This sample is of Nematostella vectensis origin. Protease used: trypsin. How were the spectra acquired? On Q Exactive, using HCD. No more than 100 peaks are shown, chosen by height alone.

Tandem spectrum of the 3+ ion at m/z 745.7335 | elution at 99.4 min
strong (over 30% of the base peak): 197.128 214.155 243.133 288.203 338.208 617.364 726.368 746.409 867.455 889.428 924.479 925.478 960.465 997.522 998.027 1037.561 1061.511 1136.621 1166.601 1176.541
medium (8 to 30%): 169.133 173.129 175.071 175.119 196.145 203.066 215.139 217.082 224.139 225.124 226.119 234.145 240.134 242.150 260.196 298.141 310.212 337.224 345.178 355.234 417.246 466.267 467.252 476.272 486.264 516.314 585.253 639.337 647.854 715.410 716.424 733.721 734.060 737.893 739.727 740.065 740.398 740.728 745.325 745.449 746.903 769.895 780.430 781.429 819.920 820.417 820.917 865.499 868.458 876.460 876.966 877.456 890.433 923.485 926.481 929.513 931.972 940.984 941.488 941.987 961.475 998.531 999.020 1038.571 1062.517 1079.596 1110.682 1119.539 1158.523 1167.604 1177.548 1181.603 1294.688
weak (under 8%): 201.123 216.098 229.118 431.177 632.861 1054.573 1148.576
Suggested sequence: QLLELTNEKELGSYTVEIR
ID confidence: 99%
Could also be: n/a
Mods: none; Molecular formula: C98H163N25O34; Bonds covered: 15 of 18; Protein match: K Homology domain-containing protein (NEMVEDRAFT_v1g211503, A7SFJ6); Location: 614-632; Species: Nematostella vectensis
Peak annotations: int TV-CO 173.129, y1 175.119, int LT-H2O 197.128, int TV 201.123, a2 214.155, int LT 215.139, int TN 216.098, b2-H2O 224.139, b2-NH3 225.124, int VE 229.118, b2 242.150, int LE 243.133, y2 288.203, b3-H2O 337.224, b3-NH3 338.208, b3 355.234, y3 417.246, b4-H2O 466.267, b4-NH3 467.252, y4 516.314, y5 617.364, y11-NH3++ 639.337, y11++ 647.854, precursor-H2O+++ 739.727, precursor-NH3+++ 740.065, precursor-NH3+++ isotope 740.398, precursor-NH3+++ 2nd isotope 740.728, y6 780.430, y6 isotope 781.429, y14++ 819.920, y14++ isotope 820.417, y14++ 2nd isotope 820.917, y7 867.455, y7 isotope 868.458, y15++ 876.460, y15++ isotope 876.966, b8-H2O 923.485, y8 924.479, y8 isotope 925.478, y8 2nd isotope 926.481, y16-H2O++ 931.972, y16++ 940.984, y16++ isotope 941.488, y16++ 2nd isotope 941.987, y17++ 997.522, y17++ isotope 998.027, y17++ 2nd isotope 998.531, y9 1037.561, y9 isotope 1038.571, y10 1166.601, y10 isotope 1167.604, b10-NH3 1181.603, y11 1294.688